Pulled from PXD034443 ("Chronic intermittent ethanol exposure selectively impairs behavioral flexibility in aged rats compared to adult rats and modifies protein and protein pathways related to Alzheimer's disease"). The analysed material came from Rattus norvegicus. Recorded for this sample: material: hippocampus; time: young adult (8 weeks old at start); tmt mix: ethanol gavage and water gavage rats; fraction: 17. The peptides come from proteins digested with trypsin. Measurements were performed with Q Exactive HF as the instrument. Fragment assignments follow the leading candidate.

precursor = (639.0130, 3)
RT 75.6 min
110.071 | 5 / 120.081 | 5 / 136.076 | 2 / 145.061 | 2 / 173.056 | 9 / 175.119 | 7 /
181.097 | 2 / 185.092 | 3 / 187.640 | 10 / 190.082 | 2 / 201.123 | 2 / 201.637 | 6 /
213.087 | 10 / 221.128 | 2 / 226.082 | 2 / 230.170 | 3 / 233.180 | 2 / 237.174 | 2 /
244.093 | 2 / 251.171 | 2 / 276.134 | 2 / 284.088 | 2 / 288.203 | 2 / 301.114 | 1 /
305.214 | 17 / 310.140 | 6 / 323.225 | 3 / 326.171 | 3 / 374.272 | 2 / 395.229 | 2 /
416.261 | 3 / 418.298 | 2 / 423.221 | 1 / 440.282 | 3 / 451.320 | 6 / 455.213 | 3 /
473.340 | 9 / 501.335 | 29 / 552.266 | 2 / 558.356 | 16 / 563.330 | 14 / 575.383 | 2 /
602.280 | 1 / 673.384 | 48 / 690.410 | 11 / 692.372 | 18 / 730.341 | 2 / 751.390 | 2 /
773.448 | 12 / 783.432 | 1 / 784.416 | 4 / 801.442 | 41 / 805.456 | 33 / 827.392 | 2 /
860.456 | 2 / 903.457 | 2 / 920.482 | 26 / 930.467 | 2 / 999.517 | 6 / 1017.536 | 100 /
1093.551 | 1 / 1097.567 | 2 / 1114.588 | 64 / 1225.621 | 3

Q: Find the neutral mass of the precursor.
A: 1914.017 Da [(m/z − 1.00728) × 3].

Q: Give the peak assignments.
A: y8 (1017.54) | y9 (1114.59) | b4 (673.38) | b5 (801.44) | y6 (805.46) | b2 (501.34) | y7 (920.48) | y5 (692.37) | cleaved tag (305.21) | b3 (558.36) | y4 (563.33) | a5 (773.45) | int(PD) (213.09) | int(GD) (173.06) | a2 (473.34) | y1 (175.12) | y8-H2O (999.52) | int(PPD) (310.14) | imm(F) (120.08) | b5-NH3 (784.42) | int(PDIE) (455.21) | y3 (416.26) | int(PD-CO) (185.09) | int(PDI) (326.17) | y10-NH3 (1225.62) | y9-NH3 (1097.57) | int(GD-CO) (145.06) | int(DQ) (244.09) | y2 (288.20) | int(PDIEFQ) (730.34) | int(PPDIE) (552.27) | y7-NH3 (903.46) | int(FQ) (276.13) | a1 (374.27) | int(GDQ) (301.11) | int(PDIEF) (602.28) | b5-H2O (783.43) | int(PPDI) (423.22) | b8-NH3 (1093.55)

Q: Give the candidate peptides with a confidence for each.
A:
1. (tmtpro)-PVGDQPPDIEFQIR (prob. 99%)

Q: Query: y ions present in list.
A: y1, y2, y3, y4, y5, y6, y7, y8 and y9.

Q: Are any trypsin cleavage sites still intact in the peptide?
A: Zero missed sites.

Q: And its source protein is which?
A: Dynamin-1 (Dnm1, P21575), residues 144 to 157.

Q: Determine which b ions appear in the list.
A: b2, b3, b4 and b5.